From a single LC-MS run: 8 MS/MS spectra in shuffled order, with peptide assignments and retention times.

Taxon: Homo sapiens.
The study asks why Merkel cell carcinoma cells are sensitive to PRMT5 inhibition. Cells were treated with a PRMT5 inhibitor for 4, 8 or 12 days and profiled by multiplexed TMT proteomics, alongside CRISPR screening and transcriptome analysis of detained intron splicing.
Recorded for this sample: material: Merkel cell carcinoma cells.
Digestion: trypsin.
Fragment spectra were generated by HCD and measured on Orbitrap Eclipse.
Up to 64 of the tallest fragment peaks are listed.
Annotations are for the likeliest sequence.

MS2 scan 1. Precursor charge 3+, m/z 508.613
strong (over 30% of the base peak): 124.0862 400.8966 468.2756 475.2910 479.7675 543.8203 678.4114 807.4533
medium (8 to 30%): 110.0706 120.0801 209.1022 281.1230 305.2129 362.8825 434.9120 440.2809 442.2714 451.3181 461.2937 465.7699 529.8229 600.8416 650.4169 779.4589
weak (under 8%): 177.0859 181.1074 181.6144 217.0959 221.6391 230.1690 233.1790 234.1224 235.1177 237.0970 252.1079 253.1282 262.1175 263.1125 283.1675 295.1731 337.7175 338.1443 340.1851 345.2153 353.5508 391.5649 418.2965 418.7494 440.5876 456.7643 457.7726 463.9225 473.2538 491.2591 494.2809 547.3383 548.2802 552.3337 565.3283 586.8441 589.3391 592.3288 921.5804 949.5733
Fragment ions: 543.8203 is b6++; 475.2910 is b5++; 120.0801 is immonium F; 600.8416 is b7++; 110.0706 is immonium H; 305.2129 is whole tag; 418.7494 is b4++; 345.2153 is b3++; 949.5733 is b5+; 177.0859 is y2+; 592.3288 is b7-NH3++; 418.2965 is b1+; 921.5804 is a5+
Suggested sequence: (tmtpro)-LRDFLHNFSA
Posterior probability: 99%
tR = 50.2 min

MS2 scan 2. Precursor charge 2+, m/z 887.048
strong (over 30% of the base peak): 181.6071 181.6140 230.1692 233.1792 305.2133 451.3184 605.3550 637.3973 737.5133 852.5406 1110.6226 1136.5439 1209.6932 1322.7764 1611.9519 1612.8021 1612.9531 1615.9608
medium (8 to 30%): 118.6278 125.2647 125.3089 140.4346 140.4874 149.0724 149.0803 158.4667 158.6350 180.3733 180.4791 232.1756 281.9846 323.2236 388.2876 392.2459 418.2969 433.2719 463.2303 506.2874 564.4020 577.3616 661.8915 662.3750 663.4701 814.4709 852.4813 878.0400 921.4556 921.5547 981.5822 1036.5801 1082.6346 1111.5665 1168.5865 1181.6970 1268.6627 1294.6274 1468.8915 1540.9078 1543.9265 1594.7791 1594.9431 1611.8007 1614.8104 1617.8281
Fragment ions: 451.3184 is y1+; 1110.6226 is b4+; 305.2133 is whole tag; 852.5406 is b2+; 1322.7764 is b6+; 1209.6932 is b5+; 605.3550 is b5++; 737.5133 is b1+; 564.4020 is y2+; 981.5822 is b3+; 921.5547 is y5+; 1036.5801 is y6+; 878.0400 is precursor-H2O++; 1181.6970 is a5+; 1082.6346 is a4+; 663.4701 is y3+; 661.8915 is b6++
Suggested sequence: (tmtpro)-K(tmtpro)DEEVLK(tmtpro)
Posterior probability: 99%
tR = 12.6 min

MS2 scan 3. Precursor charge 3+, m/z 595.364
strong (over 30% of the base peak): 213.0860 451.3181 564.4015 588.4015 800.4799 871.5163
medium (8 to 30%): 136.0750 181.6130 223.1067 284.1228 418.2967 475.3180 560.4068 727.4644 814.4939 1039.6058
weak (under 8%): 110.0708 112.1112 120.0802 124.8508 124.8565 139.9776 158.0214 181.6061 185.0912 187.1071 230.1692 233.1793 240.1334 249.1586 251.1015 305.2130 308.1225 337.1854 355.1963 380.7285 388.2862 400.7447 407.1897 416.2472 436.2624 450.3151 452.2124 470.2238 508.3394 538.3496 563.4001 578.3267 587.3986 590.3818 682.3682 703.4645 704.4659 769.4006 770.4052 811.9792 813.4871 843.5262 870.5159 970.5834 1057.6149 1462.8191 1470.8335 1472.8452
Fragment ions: 588.4015 is b3+; 451.3181 is y1+; 564.4015 is y2+; 871.5163 is b6+; 800.4799 is b5+; 213.0860 is internal PD; 814.4939 is y4+; 475.3180 is b2+; 136.0750 is immonium Y; 284.1228 is internal PDA; 1039.6058 is b8-H2O+; 727.4644 is y3+; 560.4068 is a3+; 223.1067 is internal SY-CO; 418.2967 is b1+; 305.2130 is whole tag; 970.5834 is b7+; 251.1015 is internal SY; 185.0912 is internal PD-CO; 1057.6149 is b8+; 187.1071 is internal VS; 843.5262 is a6+; 470.2238 is internal PDAVS
Suggested sequence: (tmtpro)-LGIPDAVSYIK(tmtpro)
Posterior probability: 99%
tR = 61.7 min

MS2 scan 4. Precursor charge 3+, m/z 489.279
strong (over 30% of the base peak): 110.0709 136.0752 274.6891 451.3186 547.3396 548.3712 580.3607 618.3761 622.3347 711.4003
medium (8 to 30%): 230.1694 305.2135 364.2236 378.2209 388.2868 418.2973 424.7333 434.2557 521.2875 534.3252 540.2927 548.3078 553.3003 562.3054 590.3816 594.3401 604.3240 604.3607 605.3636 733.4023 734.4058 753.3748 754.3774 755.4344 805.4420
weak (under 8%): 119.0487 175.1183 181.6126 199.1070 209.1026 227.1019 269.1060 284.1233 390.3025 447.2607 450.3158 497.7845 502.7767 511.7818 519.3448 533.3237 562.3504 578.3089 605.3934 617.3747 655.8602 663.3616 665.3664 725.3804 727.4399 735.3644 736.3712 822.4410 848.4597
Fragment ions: 451.3186 is y1+; 618.3761 is b3+; 547.3396 is b2+; 110.0709 is immonium H; 711.4003 is y3+; 580.3607 is y2+; 305.2135 is whole tag; 378.2209 is b4++; 418.2973 is b1+; 590.3816 is a3+; 424.7333 is y4++; 755.4344 is b4+; 848.4597 is y4+; 519.3448 is a2+; 562.3504 is y2-H2O+; 727.4399 is a4+; 390.3025 is a1+
Suggested sequence: (tmtpro)-LEAHMEK(tmtpro)
Posterior probability: 90%
tR = 11.1 min

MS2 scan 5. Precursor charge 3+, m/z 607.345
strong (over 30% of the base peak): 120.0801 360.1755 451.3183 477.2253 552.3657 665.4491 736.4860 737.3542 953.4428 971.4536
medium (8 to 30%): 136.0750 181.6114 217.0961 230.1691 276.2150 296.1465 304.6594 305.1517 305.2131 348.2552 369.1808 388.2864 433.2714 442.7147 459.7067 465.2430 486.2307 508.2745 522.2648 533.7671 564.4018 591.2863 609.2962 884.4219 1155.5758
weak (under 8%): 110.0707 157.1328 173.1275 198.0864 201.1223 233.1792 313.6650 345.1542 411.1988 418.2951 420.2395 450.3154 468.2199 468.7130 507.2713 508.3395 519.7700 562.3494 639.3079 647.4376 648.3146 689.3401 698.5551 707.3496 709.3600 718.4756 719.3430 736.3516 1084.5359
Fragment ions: 451.3183 is y1+; 552.3657 is y2+; 737.3542 is b4+; 953.4428 is b6-H2O+; 665.4491 is y3+; 120.0801 is immonium F; 971.4536 is b6+; 736.4860 is y4+; 609.2962 is b3+; 522.2648 is b2+; 884.4219 is b5+; 305.2131 is whole tag; 591.2863 is b3-H2O+; 465.2430 is b1+; 1155.5758 is b8+; 718.4756 is y4-H2O+; 719.3430 is b4-H2O+; 647.4376 is y3-H2O+; 173.1275 is internal SI-CO; 201.1223 is internal SI; 1084.5359 is b7+; 709.3600 is a4+
Suggested sequence: (tmtpro)-C(cam)GSQFSIALTK(tmtpro)
Posterior probability: 99%
tR = 38.9 min

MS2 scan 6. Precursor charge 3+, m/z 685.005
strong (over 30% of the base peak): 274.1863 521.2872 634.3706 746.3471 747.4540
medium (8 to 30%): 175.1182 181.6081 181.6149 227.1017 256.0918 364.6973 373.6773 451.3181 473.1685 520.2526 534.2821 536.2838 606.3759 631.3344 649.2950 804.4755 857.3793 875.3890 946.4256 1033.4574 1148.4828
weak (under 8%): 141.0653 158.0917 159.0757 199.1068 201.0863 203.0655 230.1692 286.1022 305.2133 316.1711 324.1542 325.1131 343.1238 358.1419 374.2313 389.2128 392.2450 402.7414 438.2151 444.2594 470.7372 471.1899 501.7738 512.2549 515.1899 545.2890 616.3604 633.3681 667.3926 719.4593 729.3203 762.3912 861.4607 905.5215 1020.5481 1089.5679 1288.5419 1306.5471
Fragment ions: 746.3471 is y6+; 634.3706 is b3+; 274.1863 is y2+; 747.4540 is b4+; 521.2872 is b2+; 804.4755 is b5+; 875.3890 is y7+; 1033.4574 is y9+; 175.1182 is y1+; 946.4256 is y8+; 520.2526 is y4+; 606.3759 is a3+; 1148.4828 is y10+; 473.1685 is internal PEMD; 649.2950 is y5+; 227.1017 is internal EP; 857.3793 is y7-H2O+; 373.6773 is y6++; 392.2450 is b1+; 159.0757 is internal GT; 1020.5481 is b7+; 905.5215 is b6+; 389.2128 is y3+; 719.4593 is a4+; 305.2133 is whole tag; 141.0653 is internal GT-H2O; 1306.5471 is y12+; 199.1068 is internal EP-CO; 1089.5679 is b8-H2O+; 1288.5419 is y12-H2O+; 358.1419 is internal PEM; 201.0863 is internal AE; 616.3604 is b3-H2O+; 729.3203 is y6-NH3+; 203.0655 is internal DS; 158.0917 is y1-NH3+
Suggested sequence: (tmtpro)-SELLGTDSAEPEMDVR
Posterior probability: 99%
tR = 28.8 min

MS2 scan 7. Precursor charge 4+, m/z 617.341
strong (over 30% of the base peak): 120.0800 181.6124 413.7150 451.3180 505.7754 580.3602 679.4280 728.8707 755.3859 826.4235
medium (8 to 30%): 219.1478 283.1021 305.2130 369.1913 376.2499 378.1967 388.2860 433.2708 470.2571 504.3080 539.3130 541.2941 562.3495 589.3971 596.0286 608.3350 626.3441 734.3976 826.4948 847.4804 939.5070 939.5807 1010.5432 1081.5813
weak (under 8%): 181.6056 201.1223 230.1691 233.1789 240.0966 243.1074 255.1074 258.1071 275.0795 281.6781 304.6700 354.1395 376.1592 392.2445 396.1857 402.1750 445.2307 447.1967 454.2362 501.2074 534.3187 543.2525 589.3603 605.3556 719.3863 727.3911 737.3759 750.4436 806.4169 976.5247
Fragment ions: 826.4235 is b5+; 580.3602 is y2+; 451.3180 is y1+; 755.3859 is b4+; 679.4280 is y3+; 120.0800 is immonium F; 826.4948 is y4+; 1081.5813 is b8+; 1010.5432 is b7+; 939.5070 is b6+; 539.3130 is b2+; 305.2130 is whole tag; 608.3350 is b3-H2O+; 562.3495 is y2-H2O+; 939.5807 is y5+; 626.3441 is b3+; 847.4804 is y14-H2O++; 376.2499 is b1+; 281.6781 is y2-H2O++; 376.1592 is internal FGNG; 737.3759 is b4-H2O+; 534.3187 is y7++; 727.3911 is a4+; 243.1074 is internal NGA
Suggested sequence: (tmtpro)-AYSEALAAFGNGALFVEK(tmtpro)
Posterior probability: 99%
tR = 83.5 min

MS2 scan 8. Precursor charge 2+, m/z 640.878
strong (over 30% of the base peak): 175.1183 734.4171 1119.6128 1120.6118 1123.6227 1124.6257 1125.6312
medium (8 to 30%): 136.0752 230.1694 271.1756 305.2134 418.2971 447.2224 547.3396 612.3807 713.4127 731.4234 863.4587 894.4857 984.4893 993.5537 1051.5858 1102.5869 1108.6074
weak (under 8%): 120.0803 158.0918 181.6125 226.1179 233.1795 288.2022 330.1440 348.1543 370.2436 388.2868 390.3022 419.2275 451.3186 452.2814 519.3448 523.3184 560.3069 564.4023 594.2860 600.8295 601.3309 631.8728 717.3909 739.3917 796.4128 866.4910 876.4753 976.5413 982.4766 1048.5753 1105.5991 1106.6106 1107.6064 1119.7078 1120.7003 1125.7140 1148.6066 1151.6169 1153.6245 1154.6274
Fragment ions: 734.4171 is y6+; 175.1183 is y1+; 547.3396 is b2+; 894.4857 is b5+; 136.0752 is immonium Y; 993.5537 is b6+; 305.2134 is whole tag; 418.2971 is b1+; 731.4234 is b4+; 863.4587 is y7+; 447.2224 is internal PSYV; 713.4127 is b4-H2O+; 271.1756 is y2-NH3+; 390.3022 is a1+; 348.1543 is internal PSY; 717.3909 is y6-NH3+; 866.4910 is a5+; 288.2022 is y2+; 519.3448 is a2+; 876.4753 is b5-H2O+; 631.8728 is precursor-H2O++; 158.0918 is y1-NH3+; 560.3069 is internal PSYVI; 370.2436 is y3-NH3+; 330.1440 is internal PSY-H2O
Suggested sequence: (tmtpro)-LEPSYVIR
Posterior probability: 90%
Competing matches: (tmtpro)-LEPSYVLR, probability 10%
The sequence fits with Ile and with Leu.
tR = 25.4 min